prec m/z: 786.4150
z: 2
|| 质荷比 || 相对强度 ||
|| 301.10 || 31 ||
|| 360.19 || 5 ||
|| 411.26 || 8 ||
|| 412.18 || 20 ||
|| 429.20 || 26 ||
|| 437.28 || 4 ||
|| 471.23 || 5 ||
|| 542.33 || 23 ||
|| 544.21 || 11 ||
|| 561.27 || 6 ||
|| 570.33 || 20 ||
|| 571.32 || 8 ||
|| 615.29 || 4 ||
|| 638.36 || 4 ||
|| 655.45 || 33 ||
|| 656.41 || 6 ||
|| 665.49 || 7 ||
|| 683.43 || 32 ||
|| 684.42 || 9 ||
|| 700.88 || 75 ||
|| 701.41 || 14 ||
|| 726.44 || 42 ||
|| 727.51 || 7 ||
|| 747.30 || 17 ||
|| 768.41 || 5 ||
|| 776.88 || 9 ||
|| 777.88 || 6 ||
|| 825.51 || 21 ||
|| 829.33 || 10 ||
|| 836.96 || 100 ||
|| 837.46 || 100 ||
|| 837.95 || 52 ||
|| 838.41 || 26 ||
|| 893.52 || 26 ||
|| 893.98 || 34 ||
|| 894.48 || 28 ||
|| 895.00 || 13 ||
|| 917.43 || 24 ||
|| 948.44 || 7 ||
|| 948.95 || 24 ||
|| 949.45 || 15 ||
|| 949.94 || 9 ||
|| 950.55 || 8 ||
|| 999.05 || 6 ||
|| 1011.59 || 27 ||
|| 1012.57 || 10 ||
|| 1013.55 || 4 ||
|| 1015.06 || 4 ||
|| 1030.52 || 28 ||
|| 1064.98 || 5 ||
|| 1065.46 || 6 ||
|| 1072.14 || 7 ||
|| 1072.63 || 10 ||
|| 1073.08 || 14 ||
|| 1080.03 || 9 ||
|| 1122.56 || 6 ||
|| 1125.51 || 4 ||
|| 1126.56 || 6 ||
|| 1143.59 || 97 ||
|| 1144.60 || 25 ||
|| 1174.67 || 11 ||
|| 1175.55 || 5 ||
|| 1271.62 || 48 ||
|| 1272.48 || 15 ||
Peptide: GNPEYWVALIQPGK (0.99)
Mods: none
Explained intensity: 50%
Assigned peaks: 301.10 = y3; 429.20 = y4; 542.33 = y5; 655.45 = y6; 726.44 = y7; 825.51 = y8; 1011.59 = y9; 1174.67 = y10; 700.88 = y12^2; 561.27 = b5; 747.30 = b6; 917.43 = b8; 1030.52 = b9; 1143.59 = b10; 1271.62 = b11; 411.26 = y4-H2O; 412.18 = y4-NH3; 638.36 = y6-NH3; 544.21 = b5-NH3; 829.33 = b7-NH3; 1125.51 = b10-H2O; 1126.56 = b10-NH3; 656.41 = y6+i; 727.51 = y7+i; 1012.57 = y9+i; 1144.60 = b10+i; 1175.55 = y10+i; 1272.48 = b11+i

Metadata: Sampled organism(s): Acidithiobacillus caldus. Recorded for this sample: material: planktonic cells. The protease used was trypsin. The mass spectrometer was LTQ Orbitrap Elite. Fragment masses are of low resolution, good to about 0.5 m/z.